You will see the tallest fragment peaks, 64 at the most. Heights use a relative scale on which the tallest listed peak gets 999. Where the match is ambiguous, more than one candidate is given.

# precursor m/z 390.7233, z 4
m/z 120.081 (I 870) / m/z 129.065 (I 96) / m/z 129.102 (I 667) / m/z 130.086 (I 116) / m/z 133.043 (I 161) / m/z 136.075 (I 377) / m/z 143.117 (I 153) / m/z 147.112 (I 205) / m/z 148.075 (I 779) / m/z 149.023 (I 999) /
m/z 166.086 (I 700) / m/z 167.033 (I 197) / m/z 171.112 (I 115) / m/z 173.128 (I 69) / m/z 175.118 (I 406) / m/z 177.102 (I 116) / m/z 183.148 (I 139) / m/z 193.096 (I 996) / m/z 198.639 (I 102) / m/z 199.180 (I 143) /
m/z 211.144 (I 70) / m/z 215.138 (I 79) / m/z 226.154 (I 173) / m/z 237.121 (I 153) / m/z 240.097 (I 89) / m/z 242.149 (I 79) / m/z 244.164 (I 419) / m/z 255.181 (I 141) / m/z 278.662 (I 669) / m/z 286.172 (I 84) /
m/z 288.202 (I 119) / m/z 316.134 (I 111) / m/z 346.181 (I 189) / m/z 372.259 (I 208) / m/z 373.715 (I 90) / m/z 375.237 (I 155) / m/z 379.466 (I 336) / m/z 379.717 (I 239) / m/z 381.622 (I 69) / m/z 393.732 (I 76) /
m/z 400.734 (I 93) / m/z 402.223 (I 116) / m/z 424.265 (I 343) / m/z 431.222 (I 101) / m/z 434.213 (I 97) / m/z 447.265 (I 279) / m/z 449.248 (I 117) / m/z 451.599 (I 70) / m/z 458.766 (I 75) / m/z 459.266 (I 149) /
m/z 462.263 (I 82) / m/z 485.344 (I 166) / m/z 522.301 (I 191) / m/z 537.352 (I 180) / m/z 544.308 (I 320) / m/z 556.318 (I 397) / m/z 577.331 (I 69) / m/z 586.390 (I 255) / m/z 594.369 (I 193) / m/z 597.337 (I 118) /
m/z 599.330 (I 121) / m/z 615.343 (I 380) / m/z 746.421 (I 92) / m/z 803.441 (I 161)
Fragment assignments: 147.112 y1, 244.164 y2, 372.259 y3, 485.344 y4, 586.390 y5, 746.421 y6, 373.715 y6^2, 803.441 y7, 402.223 y7^2, 458.766 y8^2, 447.265 y12^3, 434.213 b3, 129.102 y1-H2O, 130.086 y1-NH3, 226.154 y2-H2O, 193.096 a1, 424.265 int GRPL, 133.043 immonium C(cam), 136.075 immonium Y
Matches: {"(cam)-YGRPLLGC(cam)TIKPK": "70%"}
Observed mass: 1558.864 Da

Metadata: Sample conditions: organism: Synechococcus; treatment: cyanophage infection. The protease here was trypsin. Acquired on Q Exactive with HCD.